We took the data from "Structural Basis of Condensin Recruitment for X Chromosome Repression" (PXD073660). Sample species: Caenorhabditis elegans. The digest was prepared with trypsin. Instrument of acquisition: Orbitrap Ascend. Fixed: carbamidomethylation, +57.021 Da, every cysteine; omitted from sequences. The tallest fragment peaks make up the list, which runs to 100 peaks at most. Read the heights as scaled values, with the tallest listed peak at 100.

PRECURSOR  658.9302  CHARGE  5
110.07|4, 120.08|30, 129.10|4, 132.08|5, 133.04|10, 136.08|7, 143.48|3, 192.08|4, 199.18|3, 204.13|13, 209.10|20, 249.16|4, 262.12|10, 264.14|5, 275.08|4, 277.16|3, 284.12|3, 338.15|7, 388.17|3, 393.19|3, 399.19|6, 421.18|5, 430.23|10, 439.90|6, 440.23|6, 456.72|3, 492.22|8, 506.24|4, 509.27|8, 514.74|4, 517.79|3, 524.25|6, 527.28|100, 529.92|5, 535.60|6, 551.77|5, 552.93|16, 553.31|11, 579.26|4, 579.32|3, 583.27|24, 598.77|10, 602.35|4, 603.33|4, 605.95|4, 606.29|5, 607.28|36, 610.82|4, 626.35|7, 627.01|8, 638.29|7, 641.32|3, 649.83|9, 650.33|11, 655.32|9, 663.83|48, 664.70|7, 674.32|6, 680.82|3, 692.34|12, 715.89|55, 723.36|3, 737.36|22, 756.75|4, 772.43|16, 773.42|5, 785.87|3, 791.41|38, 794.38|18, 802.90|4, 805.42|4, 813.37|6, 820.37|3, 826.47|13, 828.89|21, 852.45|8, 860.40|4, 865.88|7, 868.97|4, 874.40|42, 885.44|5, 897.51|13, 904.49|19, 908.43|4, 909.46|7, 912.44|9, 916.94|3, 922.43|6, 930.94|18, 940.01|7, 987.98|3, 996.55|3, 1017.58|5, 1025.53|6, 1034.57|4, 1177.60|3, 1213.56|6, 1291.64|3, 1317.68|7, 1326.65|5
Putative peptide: AHESVNKDFGQIFNCLLPDAHASLVPPEGK (prob. 99%)
Elemental formula: C146H224N40O45S | Calculated monoisotopic mass: 3289.6190 Da | Mass error: -1.3 ppm | Intensity explained: 69% | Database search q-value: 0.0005 | Protein: Mitotic chromosome and X-chromosome-associated protein mix-1 (mix-1, Q09591) | Residues: 1048-1077 | Species: Caenorhabditis elegans
Peak annotations:
- 110.07: Imm-H
- 120.08: Imm-F
- 129.10: y1-H2O
- 133.04: Imm-C(cam)
- 204.13: y2
- 209.10: b2
- 262.12: int. FN
- 264.14: y5²⁺
- 275.08: int. NC
- 284.12: int. PDA
- 338.15: b3
- 388.17: int. NCL
- 421.18: int. PDAH
- 430.23: y4
- 439.90: y13³⁺
- 440.23: y13³⁺ M+1
- 492.22: int. PDAHA
- 506.24: b5-H2O
- 509.27: y5-H2O
- 514.74: b9²⁺
- 517.79: y10²⁺
- 524.25: b5
- 527.28: y5
- 529.92: b14³⁺
- 553.31: y11²⁺
- 579.26: int. PDAHAS
- 583.27: b15³⁺
- 598.77: b11-NH3²⁺
- 607.28: b11²⁺
- 610.82: y12²⁺
- 626.35: y6
- 638.29: b6
- 655.32: b12-NH3²⁺
- 663.83: b12²⁺
- 715.89: y14²⁺
- 737.36: b13²⁺
- 772.43: y15²⁺
- 785.87: b14-NH3²⁺
- 794.38: b14²⁺
- 826.47: y8
- 852.45: y16²⁺
- 865.88: b15-NH3²⁺
- 874.40: b15²⁺
- 897.51: y9
- 909.46: y17²⁺
- 922.43: b16-NH3²⁺
- 930.94: b16²⁺
- 1034.57: y10
- 1213.56: b11
- 1317.68: y13
- 1326.65: b12